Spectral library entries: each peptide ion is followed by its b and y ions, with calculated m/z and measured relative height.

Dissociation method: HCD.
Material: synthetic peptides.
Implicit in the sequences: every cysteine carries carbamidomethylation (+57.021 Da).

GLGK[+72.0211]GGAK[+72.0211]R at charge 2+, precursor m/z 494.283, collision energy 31
    817.453:423 y7
    813.446:4 b8
    760.431:81 y6
    613.330:1 b7
    560.315:1000 y5
    503.294:151 y4
    485.272:47 b5
    465.772:25 y8^2+
    446.272:37 y3
    428.250:41 b4
    409.230:104 y7^2+
    380.719:133 y6^2+
    375.235:33 y2
    280.661:1 y5^2+
    252.150:2 y4^2+
    228.134:52 b3
    175.119:92 y1
    171.113:249 b2

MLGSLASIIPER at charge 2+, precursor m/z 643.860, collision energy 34
    1155.673:106 y11
    1042.589:1000 y10
    985.568:138 y9
    898.536:226 y8
    785.452:680 y7
    714.414:587 y6
    627.382:123 y5
    514.298:182 y4
    401.214:388 y3
    389.185:67 b4
    304.162:48 y2
    302.153:102 b3
    245.132:276 b2
    175.119:575 y1

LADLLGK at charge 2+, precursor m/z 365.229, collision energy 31
    616.366:1000 y6
    583.345:1 b6
    545.329:823 y5
    526.324:4 b5
    430.302:227 y4
    413.239:47 b4
    317.218:299 y3
    308.687:4 y6^2+
    300.155:291 b3
    273.168:3 y5^2+
    204.134:514 y2
    185.128:377 b2
    147.113:98 y1

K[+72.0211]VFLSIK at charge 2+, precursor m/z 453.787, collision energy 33
    706.450:824 y6
    647.376:101 b5
    560.344:45 b4
    460.313:43 y4
    447.260:470 b3
    347.229:38 y3
    300.192:62 b2
    260.197:716 y2
    147.113:1000 y1

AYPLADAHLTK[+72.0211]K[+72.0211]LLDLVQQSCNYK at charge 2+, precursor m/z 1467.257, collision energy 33
    1566.853:621 b13
    1453.769:825 b12
    1053.536:511 b10
    952.489:911 b9
    839.405:1000 b8
    702.346:588 b7
    424.219:644 y3
    332.160:536 b3
    147.113:819 y1

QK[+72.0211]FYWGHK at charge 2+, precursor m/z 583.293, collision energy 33
    1037.520:59 y7
    1019.473:86 b7
    837.404:1000 y6
    690.336:600 y5
    527.273:606 y4
    519.264:55 y7^2+
    510.240:213 b7^2+
    419.206:61 y6^2+
    341.193:520 y3
    329.182:198 b2
    284.172:340 y2
    147.113:316 y1